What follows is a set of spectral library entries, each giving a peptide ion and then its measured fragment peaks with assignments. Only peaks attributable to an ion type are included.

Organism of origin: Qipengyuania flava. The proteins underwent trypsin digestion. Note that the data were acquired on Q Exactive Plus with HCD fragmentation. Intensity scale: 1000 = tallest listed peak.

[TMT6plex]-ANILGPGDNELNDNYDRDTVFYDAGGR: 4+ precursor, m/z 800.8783
* 528.334 (1000) "b3"
* 698.438 (799) "b5"
* 641.418 (721) "b4"
* 360.198 (668) "y4"
* 415.249 (505) "b2"
* 500.338 (373) "a3"
* 939.404 (312) "y16++"
* 824.868 (289) "y14++"
* 230.170 (257) "intact tag"
* 175.119 (240) "y1"
* 995.949 (239) "y17++"
* 785.355 (233) "y7"
* 136.075 (210) "imm(Y)"
* 638.286 (173) "y6"
* 628.803 (167) "y11++"
* 1117.492 (163) "y19++"
* 475.225 (159) "y5"
* 120.081 (142) "imm(F)"
* 270.108 (141) "int. PGD"
* 155.081 (138) "int. GP"
* 327.129 (129) "int. GPGD"
* 301.207 (128) "b1"
* 1203.510 (116) "y21++"
* 1060.467 (110) "y18++"
* 1280.559 (89) "y23++"
* 882.379 (83) "y15++"
* 384.150 (82) "int. PGDN"
* 985.466 (82) "y9"
* 513.193 (68) "int. PGDNE"
* 158.092 (68) "y1-NH3"
* 1272.028 (67) "y23-NH3++"
* 967.540 (62) "b8"
* 884.424 (62) "y8"
* 1051.464 (61) "y18-H2O++"
* 212.103 (59) "int. GPG"
Conf.: 99%

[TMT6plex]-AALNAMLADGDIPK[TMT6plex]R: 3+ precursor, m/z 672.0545
* 371.760 (1000) "y4++"
* 230.170 (959) "intact tag"
* 457.784 (823) "y6++"
* 175.119 (380) "y1"
* 670.407 (294) "b5"
* 301.207 (288) "b1"
* 599.370 (267) "b4"
* 1272.639 (202) "b11"
* 801.448 (191) "b6"
* 765.410 (137) "y12++"
* 104.053 (134) "imm(M)"
* 742.511 (127) "y4"
* 612.400 (122) "y3-NH3"
* 273.211 (111) "a1"
* 485.327 (108) "b3"
Conf.: 99%

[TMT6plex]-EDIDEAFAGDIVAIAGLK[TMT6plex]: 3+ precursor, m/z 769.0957
* 546.380 (1000) "y3"
* 902.428 (728) "b6"
* 120.081 (715) "imm(F)"
* 617.417 (539) "y4"
* 1292.583 (529) "b10"
* 376.275 (465) "y1"
* 1049.497 (239) "b7"
* 730.500 (229) "y5"
* 801.538 (225) "y6"
* 489.359 (224) "y2"
* 831.391 (210) "b5"
* 391.160 (187) "int. FAGD"
* 230.170 (139) "intact tag"
* 244.092 (139) "int. AGD"
* 900.607 (128) "y7"
* 702.348 (118) "b4"
* 1120.531 (103) "b8"
* 219.112 (67) "int. AF"
* 1405.666 (67) "b11"
* 587.322 (56) "b3"
* 474.236 (51) "b2"
* 157.133 (42) "int. AI-CO"
* 884.415 (39) "b6-H2O"
* 185.128 (38) "int. AI"
* 1177.555 (34) "b9"
* 286.140 (32) "int. GDI"
* 201.123 (32) "int. DI-CO"
* 357.176 (31) "int. AGDI"
* 284.197 (30) "int. IVA"
* 102.055 (28) "imm(E)"
* 213.159 (28) "int. IV"
* 191.117 (27) "int. AF-CO"
* 171.112 (26) "int. VA"
* 229.117 (24) "int. DI"
* 276.133 (21) "int. FAG"
* 1575.768 (20) "b13"
Conf.: 99%

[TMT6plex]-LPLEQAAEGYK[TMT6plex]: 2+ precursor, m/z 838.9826
* 230.170 (1000) "intact tag"
* 343.253 (710) "b1"
* 1334.715 (504) "y10"
* 315.259 (425) "a1"
* 596.359 (316) "y3"
* 376.275 (257) "y1"
* 796.438 (162) "y5"
* 725.400 (153) "y4"
* 867.475 (149) "y6"
* 183.149 (130) "int. PL-CO"
* 682.438 (116) "b4"
* 995.531 (109) "y7"
* 667.861 (96) "y10++"
* 211.143 (85) "int. PL"
* 810.493 (79) "b5"
* 1124.565 (75) "y8"
* 539.346 (73) "y2"
* 881.537 (72) "b6"
* 340.186 (69) "int. PLE"
* 553.393 (57) "b3"
* 468.248 (53) "int. PLEQ"
* 1081.603 (47) "b8"
* 1237.646 (44) "y9"
* 829.972 (44) "parent-H2O++"
* 136.076 (43) "imm(Y)"
* 978.512 (33) "y7-NH3"
* 952.562 (23) "b7"
* 440.306 (23) "b2"
* 1301.700 (20) "b10"
Conf.: 99%

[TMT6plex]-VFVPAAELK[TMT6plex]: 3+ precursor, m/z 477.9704
* 575.374 (1000) "b3"
* 376.275 (903) "y1"
* 476.306 (551) "b2"
* 489.359 (507) "y2"
* 120.081 (415) "imm(F)"
* 230.170 (361) "intact tag"
* 743.464 (284) "b5"
* 329.237 (245) "b1"
* 618.401 (225) "y3"
* 689.437 (191) "y4"
* 169.097 (137) "int. PA"
* 102.055 (132) "imm(E)"
* 141.102 (112) "int. PA-CO"
* 547.380 (101) "a3"
* 814.500 (99) "b6"
* 197.128 (95) "int. VP"
* 760.474 (92) "y5"
* 301.242 (80) "a1"
* 201.087 (80) "int. AE"
* 240.133 (71) "int. PAA"
* 600.391 (64) "y3-H2O"
* 173.091 (64) "int. AE-CO"
* 715.470 (57) "a5"
* 943.545 (51) "b7"
* 672.428 (45) "b4"
* 742.460 (35) "y5-H2O"
* 369.177 (33) "int. PAAE"
* 245.183 (19) "y2++"
Conf.: 99%